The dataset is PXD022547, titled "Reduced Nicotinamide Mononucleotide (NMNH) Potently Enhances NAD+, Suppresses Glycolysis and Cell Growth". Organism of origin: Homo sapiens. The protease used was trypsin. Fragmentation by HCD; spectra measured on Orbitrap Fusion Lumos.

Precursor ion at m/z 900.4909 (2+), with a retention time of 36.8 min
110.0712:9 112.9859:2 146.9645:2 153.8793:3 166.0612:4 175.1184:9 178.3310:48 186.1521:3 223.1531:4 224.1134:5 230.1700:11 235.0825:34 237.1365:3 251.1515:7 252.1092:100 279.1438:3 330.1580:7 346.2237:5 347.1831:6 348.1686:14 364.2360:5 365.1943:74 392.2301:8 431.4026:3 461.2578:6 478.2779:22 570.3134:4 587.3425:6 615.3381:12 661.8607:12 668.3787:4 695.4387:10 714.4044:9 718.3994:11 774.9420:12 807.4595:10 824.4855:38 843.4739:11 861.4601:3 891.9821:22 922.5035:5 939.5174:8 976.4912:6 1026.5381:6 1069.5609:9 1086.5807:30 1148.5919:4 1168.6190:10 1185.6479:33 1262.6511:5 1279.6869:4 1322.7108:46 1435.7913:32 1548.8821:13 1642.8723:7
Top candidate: NHLLHVFDEYK[TMT6plex]R
Reliability: secure
Modified residues: a TMT 6/10/11-plex tag on K11
Calculated monoisotopic mass: 1798.9681 Da
Mass error: -0.5 ppm
Explained intensity: 83%
Bonds covered: 10 of 11
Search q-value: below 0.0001
Neutral mass: 1798.967 Da
Order taken from the database: Y10-K11
Fragment matches:
175.12,y1
695.44,y3
824.49,y4
939.52,y5
1086.58,y6
1185.65,y7
1322.71,y8
661.86,y8^2
1435.79,y9
718.40,y9^2
1548.88,y10
774.94,y10^2
843.47,y11^2
252.11,b2
365.19,b3
478.28,b4
615.34,b5
714.40,b6
976.49,b8
807.46,y4-NH3
1069.56,y6-NH3
1168.62,y7-NH3
235.08,b2-NH3
347.18,b3-H2O
348.17,b3-NH3
461.26,b4-NH3
224.11,a2
587.34,a5
891.98,prec-NH3^2
237.14,HV internal
251.15,HL internal
364.24,HLL internal
110.07,imm. H
230.17,whole tag